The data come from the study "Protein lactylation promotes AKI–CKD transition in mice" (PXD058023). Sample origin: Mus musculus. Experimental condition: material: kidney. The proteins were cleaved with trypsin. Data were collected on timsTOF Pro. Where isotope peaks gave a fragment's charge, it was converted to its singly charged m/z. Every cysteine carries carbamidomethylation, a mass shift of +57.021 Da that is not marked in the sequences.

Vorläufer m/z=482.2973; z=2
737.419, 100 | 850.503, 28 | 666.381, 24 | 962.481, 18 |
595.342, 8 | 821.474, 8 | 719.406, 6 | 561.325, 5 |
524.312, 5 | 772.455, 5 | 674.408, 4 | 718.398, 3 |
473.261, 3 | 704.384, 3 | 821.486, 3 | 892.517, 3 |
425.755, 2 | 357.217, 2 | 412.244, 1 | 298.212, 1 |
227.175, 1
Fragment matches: 524.312 [y(3)+] | 595.342 [y(4)+] | 666.381 [y(5)+] | 737.419 [y(6)+] | 850.503 [y(7)+] | 425.755 [y(7)++] | 227.175 [b(2)+] | 298.212 [b(3)+]
Suggested sequence: ILAAAK[+86.0368]YK [fairly confident]
Modifications: hydroxyisobutyrylation on K6
Formula: C46H78N10O12
Theoretical neutral mass: 962.5801 Da
Error: -0.0 ppm
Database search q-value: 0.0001
Measured neutral mass: 962.580 Da